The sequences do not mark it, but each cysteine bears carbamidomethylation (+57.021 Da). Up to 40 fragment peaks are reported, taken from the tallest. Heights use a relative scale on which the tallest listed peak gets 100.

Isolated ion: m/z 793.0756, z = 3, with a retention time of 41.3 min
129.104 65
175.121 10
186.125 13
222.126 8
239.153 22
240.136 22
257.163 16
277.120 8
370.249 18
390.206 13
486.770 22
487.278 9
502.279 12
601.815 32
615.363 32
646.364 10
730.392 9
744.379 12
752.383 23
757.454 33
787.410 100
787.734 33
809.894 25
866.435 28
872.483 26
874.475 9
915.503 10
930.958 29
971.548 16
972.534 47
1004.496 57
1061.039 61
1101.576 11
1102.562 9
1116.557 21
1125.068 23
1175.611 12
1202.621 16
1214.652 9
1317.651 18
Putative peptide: KQLFEIDSVDTEGKGDIQQAR
How sure: confident
Next best: none
PTMs: none | Elemental formula: C101H165N29O37 | Theoretical neutral mass: 2376.1921 Da | Intensity explained: 77% | Taxon: Homo sapiens | Neutral mass: 2376.205 Da | Stretches of unproven order: S8-V9, Q18-A20
Interpreted peaks: 175.12 y1, 186.13 internal GK, 239.15 b2-18, 240.14 b2-17, 257.16 b2, 277.12 internal FE, 370.25 b3, 390.21 internal LFE, 486.77 y9^2, 502.28 y4, 601.82 y11^2, 615.36 y5, 646.36 b5, 730.39 y6, 752.38 y14^2, 787.41 y7, 809.89 y15^2, 866.44 y16^2, 874.48 b7, 915.50 y8, 930.96 y17^2, 972.53 y9, 1004.50 y18^2, 1061.04 y19^2, 1101.58 y10, 1116.56 y20-17^2, 1125.07 y20^2, 1175.61 b10, 1202.62 y11, 1317.65 y12

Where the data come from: Sampled organism(s): Homo sapiens. Fragmented by HCD.